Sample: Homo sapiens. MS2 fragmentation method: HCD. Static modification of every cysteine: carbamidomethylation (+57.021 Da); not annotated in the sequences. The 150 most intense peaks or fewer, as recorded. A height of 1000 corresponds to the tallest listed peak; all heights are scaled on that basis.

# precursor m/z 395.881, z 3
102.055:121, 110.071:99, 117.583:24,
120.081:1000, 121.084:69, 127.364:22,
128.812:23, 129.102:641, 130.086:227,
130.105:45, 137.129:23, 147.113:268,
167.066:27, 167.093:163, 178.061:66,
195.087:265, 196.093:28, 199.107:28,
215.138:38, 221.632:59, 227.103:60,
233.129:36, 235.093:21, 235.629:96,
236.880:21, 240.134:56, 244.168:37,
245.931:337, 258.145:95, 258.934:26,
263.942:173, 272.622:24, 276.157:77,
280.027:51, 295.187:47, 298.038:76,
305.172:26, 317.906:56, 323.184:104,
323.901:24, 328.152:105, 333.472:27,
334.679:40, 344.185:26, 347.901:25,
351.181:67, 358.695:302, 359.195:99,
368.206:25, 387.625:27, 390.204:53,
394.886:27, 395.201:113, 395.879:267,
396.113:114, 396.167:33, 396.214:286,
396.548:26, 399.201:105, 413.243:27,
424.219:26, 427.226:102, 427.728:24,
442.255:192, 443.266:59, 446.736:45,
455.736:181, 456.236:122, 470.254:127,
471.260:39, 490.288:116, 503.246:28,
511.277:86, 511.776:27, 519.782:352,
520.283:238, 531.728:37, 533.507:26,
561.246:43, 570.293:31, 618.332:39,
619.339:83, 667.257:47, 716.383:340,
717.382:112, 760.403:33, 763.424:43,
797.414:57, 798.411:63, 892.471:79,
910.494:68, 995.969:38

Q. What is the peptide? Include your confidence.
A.
- FKGHPETLEK (confidence 99%)

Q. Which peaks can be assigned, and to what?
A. 102.055 E immonium | 110.071 H immonium | 120.081 F immonium | 121.084 F immonium M+1 | 129.102 y1-18 | 130.086 y1-17 | 130.105 y1-18 M+1 | 147.113 y1 | 167.093 GH-28 internal | 195.087 GH internal | 196.093 GH internal M+1 | 199.107 PE-28 internal | 215.138 TL internal | 227.103 PE internal | 235.629 b4^2 | 258.145 y2-18 | 276.157 y2 | 323.184 KGH internal | 328.152 PET internal | 358.695 y6^2 | 359.195 y6^2 M+1 | 390.204 parent-17^3 | 395.879 parent^3 | 396.214 parent^3 M+1 | 396.548 parent^3 M+2 | 399.201 b7^2 | 427.226 y7^2 | 427.728 y7^2 M+1 | 442.255 a4 | 446.736 b8-18^2 | 455.736 b8^2 | 456.236 b8^2 M+1 | 470.254 b4 | 471.260 b4 M+1 | 490.288 y4 | 511.277 y9-17^2 | 511.776 y9-17^2 M+1 | 519.782 y9^2 | 520.283 y9^2 M+1 | 619.339 y5 | 716.383 y6 | 717.382 y6 M+1 | 892.471 b8-18 | 910.494 b8

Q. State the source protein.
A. Myoglobin (MB, P02144), residues 34 to 43.

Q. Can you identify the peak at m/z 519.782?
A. You are looking at y9^2 at m/z 519.782, which corresponds to the last 9 residues (KGHPETLEK), charge 2+.

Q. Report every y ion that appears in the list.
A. y1, y2, y4, y5, y6, y7 and y9.

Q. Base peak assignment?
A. m/z 120.081 is F immonium: the immonium ion of phenylalanine.